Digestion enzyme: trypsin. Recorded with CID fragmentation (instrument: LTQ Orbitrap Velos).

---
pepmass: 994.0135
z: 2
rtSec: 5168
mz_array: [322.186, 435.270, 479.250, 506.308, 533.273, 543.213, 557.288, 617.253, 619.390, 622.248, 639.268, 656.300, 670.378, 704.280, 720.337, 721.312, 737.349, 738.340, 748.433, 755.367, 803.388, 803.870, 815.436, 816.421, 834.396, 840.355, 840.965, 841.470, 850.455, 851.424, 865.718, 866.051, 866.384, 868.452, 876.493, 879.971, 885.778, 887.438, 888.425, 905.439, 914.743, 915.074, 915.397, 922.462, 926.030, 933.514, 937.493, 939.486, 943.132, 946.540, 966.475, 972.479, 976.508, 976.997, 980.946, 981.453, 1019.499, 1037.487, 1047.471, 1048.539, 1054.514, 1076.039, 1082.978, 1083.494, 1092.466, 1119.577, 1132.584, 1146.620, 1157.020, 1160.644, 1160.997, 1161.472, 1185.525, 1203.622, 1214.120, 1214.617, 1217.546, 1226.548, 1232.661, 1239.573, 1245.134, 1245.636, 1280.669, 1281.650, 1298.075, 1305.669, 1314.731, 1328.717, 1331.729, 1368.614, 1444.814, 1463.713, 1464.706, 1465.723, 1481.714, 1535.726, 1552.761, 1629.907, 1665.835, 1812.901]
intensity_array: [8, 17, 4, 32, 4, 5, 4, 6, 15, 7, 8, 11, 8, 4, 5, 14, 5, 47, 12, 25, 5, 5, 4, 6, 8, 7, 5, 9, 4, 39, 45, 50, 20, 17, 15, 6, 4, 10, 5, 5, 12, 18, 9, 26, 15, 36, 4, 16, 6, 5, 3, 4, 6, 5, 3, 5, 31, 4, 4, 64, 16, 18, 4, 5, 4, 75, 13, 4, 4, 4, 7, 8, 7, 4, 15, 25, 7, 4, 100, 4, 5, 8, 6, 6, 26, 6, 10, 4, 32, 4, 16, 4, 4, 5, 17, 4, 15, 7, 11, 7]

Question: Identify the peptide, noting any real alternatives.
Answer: NNEGQLVLADGQEIALFR (confidence 99%)

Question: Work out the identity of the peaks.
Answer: 322.186 y2; 435.270 y3; 506.308 y4; 543.213 b5; 619.390 y5; 639.268 b6-NH3; 656.300 b6; 737.349 b7-H2O; 738.340 b7-NH3; 748.433 y6; 755.367 b7; 851.424 b8-NH3; 868.452 b8; 876.493 y7; 879.971 y16²⁺; 922.462 b9-NH3; 933.514 y8; 939.486 b9; 1037.487 b10-NH3; 1048.539 y9; 1054.514 b10; 1119.577 y10; 1232.661 y11; 1331.729 y12; 1444.814 y13; 1463.713 b14-H2O; 1464.706 b14-NH3; 1481.714 b14; 1535.726 b15-NH3; 1552.761 b15; 1629.907 y15; 1665.835 b16; 1812.901 b17

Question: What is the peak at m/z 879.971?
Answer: m/z 879.971 corresponds to y16²⁺, i.e. the last 16 residues (EGQLVLADGQEIALFR), charge 2+.

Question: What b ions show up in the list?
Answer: b5, b6, b7, b8, b9, b10, b14, b15, b16 and b17.

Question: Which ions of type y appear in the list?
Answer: y2, y3, y4, y5, y6, y7, y8, y9, y10, y11, y12, y13, y15 and y16.

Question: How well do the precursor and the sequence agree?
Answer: We calculate m/z 994.0158, so the error is -2.3 ppm.